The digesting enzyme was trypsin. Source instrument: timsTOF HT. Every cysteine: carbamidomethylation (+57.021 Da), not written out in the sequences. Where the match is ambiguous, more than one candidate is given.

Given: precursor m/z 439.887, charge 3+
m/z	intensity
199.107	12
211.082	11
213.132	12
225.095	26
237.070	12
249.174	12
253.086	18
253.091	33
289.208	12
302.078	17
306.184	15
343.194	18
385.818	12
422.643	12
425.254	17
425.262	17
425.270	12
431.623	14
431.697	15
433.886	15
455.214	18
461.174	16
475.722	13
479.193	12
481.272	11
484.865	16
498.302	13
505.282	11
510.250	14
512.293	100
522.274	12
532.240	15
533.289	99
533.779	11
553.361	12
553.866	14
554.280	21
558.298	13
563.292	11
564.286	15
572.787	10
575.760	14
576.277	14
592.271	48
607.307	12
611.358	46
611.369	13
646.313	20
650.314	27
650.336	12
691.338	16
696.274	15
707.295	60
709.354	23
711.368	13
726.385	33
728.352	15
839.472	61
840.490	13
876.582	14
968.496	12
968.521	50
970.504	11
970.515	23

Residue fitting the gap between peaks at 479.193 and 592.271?
The step is 113.078; leucine or isoleucine (L/I) has residue mass 113.084 and matches it.

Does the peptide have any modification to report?
Nope.

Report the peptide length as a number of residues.
Residues: 11.

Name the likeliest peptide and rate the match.
DHPEIDVSHLR (high)

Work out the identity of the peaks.
y3++ (213.132) | a2+ (225.095) | b2+ (253.091) | y5++ (306.184) | y3+ (425.262) | precursor-H2O+++ (433.886) | internal PEID (455.214) | b4-H2O+ (461.174) | b4+ (479.193) | y4+ (512.293) | y9++ (533.289) | internal PEIDV (554.280) | b5+ (592.271) | y5+ (611.358) | b6+ (707.295) | y6-NH3+ (709.354) | y6+ (726.385) | y7+ (839.472) | y8+ (968.521)